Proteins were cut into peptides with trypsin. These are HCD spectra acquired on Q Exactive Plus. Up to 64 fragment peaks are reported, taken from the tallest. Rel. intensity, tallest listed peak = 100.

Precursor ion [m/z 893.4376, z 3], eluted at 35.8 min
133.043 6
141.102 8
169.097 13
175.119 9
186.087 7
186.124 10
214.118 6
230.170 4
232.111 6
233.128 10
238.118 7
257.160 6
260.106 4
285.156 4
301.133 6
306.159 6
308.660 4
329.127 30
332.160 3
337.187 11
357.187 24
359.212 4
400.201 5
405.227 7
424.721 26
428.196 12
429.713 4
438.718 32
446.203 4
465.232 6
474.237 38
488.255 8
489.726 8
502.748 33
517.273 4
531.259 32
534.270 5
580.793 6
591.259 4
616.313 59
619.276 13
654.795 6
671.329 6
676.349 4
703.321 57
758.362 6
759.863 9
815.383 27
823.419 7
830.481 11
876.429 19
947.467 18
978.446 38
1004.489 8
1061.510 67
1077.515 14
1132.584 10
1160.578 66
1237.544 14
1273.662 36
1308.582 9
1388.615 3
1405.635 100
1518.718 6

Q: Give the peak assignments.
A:
175.119 y(1) +R
306.159 y(2) +M
405.227 y(3) +V
534.270 y(4) +E
671.329 y(5) +H
758.362 y(6) +S
815.383 y(7) +G
978.446 y(8) +Y
489.726 y(8)++
1077.515 y(9) +V
1237.544 y(10) +C[Carbamidomethyl]
619.276 y(10)++
1308.582 y(11) +A
654.795 y(11)++
1405.635 y(12) +P
703.321 y(12)++
1518.718 y(13) +I
759.863 y(13)++
359.212 b(1) +[TMT6plex]-E
488.255 b(2) +E
616.313 b(3) +Q
876.429 b(5) +PY
947.467 b(6) +A
1004.489 b(7) +G
1061.510 b(8) +G
1160.578 b(9) +V
1273.662 b(10) +I
1388.615 y(12)-NH3
1132.584 a(9)
141.102 PA-CO internal
169.097 PA internal
186.087 AGG internal
214.118 GGV internal
232.111 C[Carbamidomethyl]V-CO internal
260.106 C[Carbamidomethyl]V internal
285.156 AGGV internal
329.127 PAC[Carbamidomethyl] internal
332.160 PYA internal
428.196 PAC[Carbamidomethyl]V internal
446.203 PYAGG internal
591.259 PAC[Carbamidomethyl]VY internal
133.043 imm. C(cam)
230.170 whole tag

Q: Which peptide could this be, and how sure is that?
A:
1. [TMT6plex]-EEQPYAGGVIPAC[Carbamidomethyl]VYGSHEVMR (99%)

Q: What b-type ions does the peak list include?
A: b1, b2, b3, b5, b6, b7, b8, b9 and b10.

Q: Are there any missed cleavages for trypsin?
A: No, none.

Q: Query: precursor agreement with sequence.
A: +2.9 ppm, based on a calculated m/z of 893.4350.

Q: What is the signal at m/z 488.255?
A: Ion: b(2). m/z: 488.255. Corresponds to the first 2 residues (EE), charge 1+.